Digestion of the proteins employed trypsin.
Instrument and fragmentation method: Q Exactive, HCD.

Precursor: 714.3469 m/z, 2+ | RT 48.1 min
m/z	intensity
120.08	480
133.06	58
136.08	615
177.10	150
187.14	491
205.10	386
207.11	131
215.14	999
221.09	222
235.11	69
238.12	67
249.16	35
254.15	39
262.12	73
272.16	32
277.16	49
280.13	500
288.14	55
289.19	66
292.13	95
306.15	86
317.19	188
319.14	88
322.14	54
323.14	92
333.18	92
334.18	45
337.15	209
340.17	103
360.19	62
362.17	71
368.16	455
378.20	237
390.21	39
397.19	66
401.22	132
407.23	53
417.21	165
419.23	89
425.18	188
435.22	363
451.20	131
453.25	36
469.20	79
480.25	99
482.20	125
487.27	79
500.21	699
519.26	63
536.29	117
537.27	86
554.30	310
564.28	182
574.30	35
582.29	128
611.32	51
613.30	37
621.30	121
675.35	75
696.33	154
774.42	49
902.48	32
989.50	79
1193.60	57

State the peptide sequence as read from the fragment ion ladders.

Given a precursor m/z of 714.3469 and a charge of 2+, the neutral mass equals 1426.679 Da.

From the C-terminus, the y series, with water plus one proton (19.018) as its origin:
y ion 390.21: +371.19 = residues left unassigned
y ion 487.27: +97.06 = P
y ion 574.30: +87.03 = S
y ion 675.35: +101.05 = T
y ion 774.42: +99.07 = V
y ion 902.48: +128.06 = Q
y ion 989.50: +87.02 = S
y ion 1193.60: +204.10 = maybe F + G; order not shown
Gap between the last y ion and the whole peptide (MH+): 234.09 = maybe A + Y, or F + S, or M(+15.99) + S; order not shown

The b series goes from the N-terminus, and its starting value is a proton (1.007):
b2 235.11: +234.10 = maybe A + Y, or F + S, or H + P; order not shown
b3 292.13: +57.02 = G

Across the two ladders, b 292.13 to the complement of y 989.50: 147.06 = F

Combined: <gap 234.10>GFSQVTSP<gap 371.19>. These steps give only the mass of each gap.

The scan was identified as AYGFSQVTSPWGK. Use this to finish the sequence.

The gap of 234.10 is AY, calculated 234.100.
The gap of 371.19 is WGK, calculated 371.196.
The peptide's calculated mass is 1426.688 Da.

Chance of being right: 90%
Peak assignments: 136.08 is Imm-Y | 120.08 is Imm-F | 207.11 is a2 | 292.13 is b3 | 487.27 is y4 | 989.50 is y9 | 675.35 is y6 | 235.11 is b2 | 1193.60 is y11 | 774.42 is y7 | 390.21 is y3 | 574.30 is y5 | 902.48 is y8